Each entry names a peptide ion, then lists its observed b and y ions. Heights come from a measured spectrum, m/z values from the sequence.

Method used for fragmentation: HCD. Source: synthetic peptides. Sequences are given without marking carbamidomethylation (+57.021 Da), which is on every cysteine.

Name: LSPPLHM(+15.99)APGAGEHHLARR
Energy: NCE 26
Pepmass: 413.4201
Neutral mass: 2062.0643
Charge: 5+
m/z|Height|Ion
175.119|7|y1
201.123|18|b2
263.825|3|y6^3
325.846|2|y8^3
326.704|7|y5^2
349.525|1|y9^3
368.532|1|y10^3
395.229|10|b4
395.233|10|y6^2
400.883|55|y11^3
402.257|1|y3
459.754|2|y7^2
488.265|11|y8^2
515.341|2|y4
519.260|20|y14^3
523.784|7|y9^2
552.294|40|y10^2
556.955|3|y15^3
589.306|37|y16^3
600.821|100|y11^2
621.657|2|y17^3
636.339|16|y12^2
709.857|8|y13^2
778.387|3|y14^2
//

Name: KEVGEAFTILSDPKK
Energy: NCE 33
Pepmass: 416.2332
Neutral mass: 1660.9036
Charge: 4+
m/z|Height|Ion
147.113|31|y1
186.634|69|y3^2
258.145|9|b2
275.208|20|y2
287.663|1|y5^2
301.183|2|y8^3
344.205|11|y6^2
357.213|6|b3
372.261|100|y3
400.747|2|y7^2
414.235|9|b4
431.719|1|b8^2
451.271|3|y8^2
487.287|6|y4
543.277|21|b5
574.320|25|y5
614.314|24|b6
687.404|41|y6
761.383|4|b7
800.488|6|y7
862.430|1|b8
901.535|3|y8
975.515|1|b9
//

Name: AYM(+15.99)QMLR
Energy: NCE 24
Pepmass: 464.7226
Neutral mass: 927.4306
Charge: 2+
m/z|Height|Ion
175.119|12|y1
235.108|27|b2
288.203|12|y2
347.672|39|y5^2
382.143|8|b3
419.243|16|y3
429.204|45|y6^2
510.202|3|b4
547.302|51|y4
641.242|2|b5
694.337|100|y5
754.326|1|b6
857.401|4|y6
//

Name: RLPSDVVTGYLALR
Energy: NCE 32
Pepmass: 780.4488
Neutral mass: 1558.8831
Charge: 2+
m/z|Height|Ion
175.119|51|y1
270.192|17|b2
288.203|5|y2
359.240|3|y3
384.224|2|b7^2
434.748|2|b8^2
463.259|4|b9^2
544.790|8|b10^2
569.304|100|b5
601.332|7|b11^2
635.388|2|y5
636.851|5|b12^2
645.856|8|y12^2
668.373|8|b6
692.409|7|y6
702.398|5|y13^2
767.441|9|b7
793.457|13|y7
868.489|5|b8
892.525|13|y8
925.510|15|b9
991.594|91|y9
1088.573|23|b10
1193.652|6|y11
1201.658|12|b11
1272.695|16|b12
1290.705|46|y12
1385.779|17|b13
1403.789|21|y13
//